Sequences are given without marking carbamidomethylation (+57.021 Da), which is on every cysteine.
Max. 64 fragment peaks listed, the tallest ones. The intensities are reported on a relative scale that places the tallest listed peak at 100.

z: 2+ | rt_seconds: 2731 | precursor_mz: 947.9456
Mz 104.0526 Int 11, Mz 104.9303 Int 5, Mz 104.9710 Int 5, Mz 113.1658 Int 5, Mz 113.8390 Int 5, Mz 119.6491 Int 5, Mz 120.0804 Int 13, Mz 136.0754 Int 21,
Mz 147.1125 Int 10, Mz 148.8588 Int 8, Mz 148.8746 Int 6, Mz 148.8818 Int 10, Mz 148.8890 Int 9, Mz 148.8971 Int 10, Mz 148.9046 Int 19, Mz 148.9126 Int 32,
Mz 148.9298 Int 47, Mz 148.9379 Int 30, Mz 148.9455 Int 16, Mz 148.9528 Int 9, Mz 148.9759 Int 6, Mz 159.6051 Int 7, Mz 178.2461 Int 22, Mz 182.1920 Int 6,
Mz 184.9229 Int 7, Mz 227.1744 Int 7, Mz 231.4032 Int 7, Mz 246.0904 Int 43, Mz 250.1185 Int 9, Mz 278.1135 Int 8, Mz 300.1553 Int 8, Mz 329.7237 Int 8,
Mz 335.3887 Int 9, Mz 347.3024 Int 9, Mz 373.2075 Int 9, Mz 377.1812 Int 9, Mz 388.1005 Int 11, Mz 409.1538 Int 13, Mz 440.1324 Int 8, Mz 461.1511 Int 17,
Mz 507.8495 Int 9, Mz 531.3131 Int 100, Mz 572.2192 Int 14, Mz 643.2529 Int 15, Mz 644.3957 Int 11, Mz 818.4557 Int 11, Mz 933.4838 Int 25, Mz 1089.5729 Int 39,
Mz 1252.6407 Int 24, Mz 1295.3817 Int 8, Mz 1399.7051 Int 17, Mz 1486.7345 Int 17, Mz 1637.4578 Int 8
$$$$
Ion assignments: no assignments
Leading candidate: unknown
Measured neutral mass: 1893.877 Da

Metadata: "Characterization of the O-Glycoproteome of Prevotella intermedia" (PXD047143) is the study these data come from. Material from Prevotella intermedia ATCC 25611 = DSM 20706 was analysed. Conditions of this sample: strain: ATCC 25611. Protease: trypsin. Mass spectrometer used: Orbitrap Fusion Lumos.